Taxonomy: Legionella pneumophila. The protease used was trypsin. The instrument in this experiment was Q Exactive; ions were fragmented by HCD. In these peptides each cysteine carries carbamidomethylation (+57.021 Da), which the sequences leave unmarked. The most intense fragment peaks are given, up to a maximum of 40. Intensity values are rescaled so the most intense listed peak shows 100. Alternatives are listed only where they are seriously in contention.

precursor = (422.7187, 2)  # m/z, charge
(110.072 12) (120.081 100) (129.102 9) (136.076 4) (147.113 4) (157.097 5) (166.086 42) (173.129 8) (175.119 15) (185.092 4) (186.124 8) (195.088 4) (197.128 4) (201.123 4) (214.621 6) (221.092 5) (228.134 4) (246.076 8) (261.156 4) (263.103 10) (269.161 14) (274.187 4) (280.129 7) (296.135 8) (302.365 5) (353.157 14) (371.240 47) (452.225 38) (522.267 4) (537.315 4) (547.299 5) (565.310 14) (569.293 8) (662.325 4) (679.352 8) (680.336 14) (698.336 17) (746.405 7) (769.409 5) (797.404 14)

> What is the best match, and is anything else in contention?
TGHGVINF (confidence 99%)

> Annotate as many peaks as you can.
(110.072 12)[H immonium] (120.081 100)[F immonium] (129.102 9)[int. GV-28] (136.076 4)[unknown] (147.113 4)[unknown] (157.097 5)[int. GV] (166.086 42)[y1] (173.129 8)[unknown] (175.119 15)[unknown] (185.092 4)[unknown] (186.124 8)[unknown] (195.088 4)[int. GH] (197.128 4)[unknown] (201.123 4)[unknown] (214.621 6)[unknown] (221.092 5)[unknown] (228.134 4)[int. IN] (246.076 8)[unknown] (261.156 4)[unknown] (263.103 10)[y2-17] (269.161 14)[unknown] (274.187 4)[unknown] (280.129 7)[y2] (296.135 8)[b3] (302.365 5)[unknown] (353.157 14)[b4] (371.240 47)[unknown] (452.225 38)[b5] (522.267 4)[unknown] (537.315 4)[a6] (547.299 5)[b6-18] (565.310 14)[b6] (569.293 8)[unknown] (662.325 4)[b7-17] (679.352 8)[b7] (680.336 14)[unknown] (698.336 17)[unknown] (746.405 7)[unknown] (769.409 5)[unknown] (797.404 14)[unknown]